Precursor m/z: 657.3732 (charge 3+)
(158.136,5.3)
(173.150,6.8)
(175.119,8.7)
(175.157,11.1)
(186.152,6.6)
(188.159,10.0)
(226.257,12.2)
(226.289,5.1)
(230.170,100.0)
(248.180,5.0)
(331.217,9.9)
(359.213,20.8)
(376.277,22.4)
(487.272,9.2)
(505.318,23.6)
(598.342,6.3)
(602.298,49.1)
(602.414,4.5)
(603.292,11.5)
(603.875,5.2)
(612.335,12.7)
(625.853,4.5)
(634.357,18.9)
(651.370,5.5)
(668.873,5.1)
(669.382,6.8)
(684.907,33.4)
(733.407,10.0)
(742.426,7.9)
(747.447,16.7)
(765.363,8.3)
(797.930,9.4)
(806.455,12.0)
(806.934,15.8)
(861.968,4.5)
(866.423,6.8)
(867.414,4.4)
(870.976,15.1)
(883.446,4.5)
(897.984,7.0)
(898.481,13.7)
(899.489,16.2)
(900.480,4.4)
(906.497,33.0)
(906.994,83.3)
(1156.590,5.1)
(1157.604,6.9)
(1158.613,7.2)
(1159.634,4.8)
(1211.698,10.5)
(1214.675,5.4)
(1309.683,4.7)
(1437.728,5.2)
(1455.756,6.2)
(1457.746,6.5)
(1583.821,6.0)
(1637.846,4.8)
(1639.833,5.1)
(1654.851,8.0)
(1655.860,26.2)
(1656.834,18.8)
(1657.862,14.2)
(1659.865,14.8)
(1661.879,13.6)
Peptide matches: {"[TMT6plex]-EQDYTK[TMT6plex]LEEK[TMT6plex]": "firm, 99%"}
Modified residues: a TMT 6/10/11-plex tag on the N-terminus, a TMT 6/10/11-plex tag on K6 and a TMT 6/10/11-plex tag on K10; Precursor mass error: +0.1 ppm; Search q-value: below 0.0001; Protein: Early endosome antigen 1 (EEA1, Q15075); Protein's organism: Homo sapiens; Residues whose order the peaks leave open: none
Ion assignments: 376.277 -> y1 | 505.318 -> y2 | 634.357 -> y3 | 747.447 -> y4 | 684.907 -> y7^2+ | 742.426 -> y8^2+ | 806.455 -> y9^2+ | 359.213 -> b1 | 487.272 -> b2 | 602.298 -> b3 | 765.363 -> b4 | 866.423 -> b5 | 612.335 -> b6^2+ | 668.873 -> b7^2+ | 733.407 -> b8^2+ | 797.930 -> b9^2+ | 331.217 -> a1 | 651.370 -> precursor-18^3+ | 230.170 -> tag ion

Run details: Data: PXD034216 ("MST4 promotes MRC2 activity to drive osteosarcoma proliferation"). The sample comes from Homo sapiens. Sample details: strain: SaOS-2; material: osteosarcoma cells; tmt mix: MST4 overexpression and empty vector control, three replicates each. Peptides were produced with trypsin as the protease. Instrument = Orbitrap Fusion; fragmentation = HCD.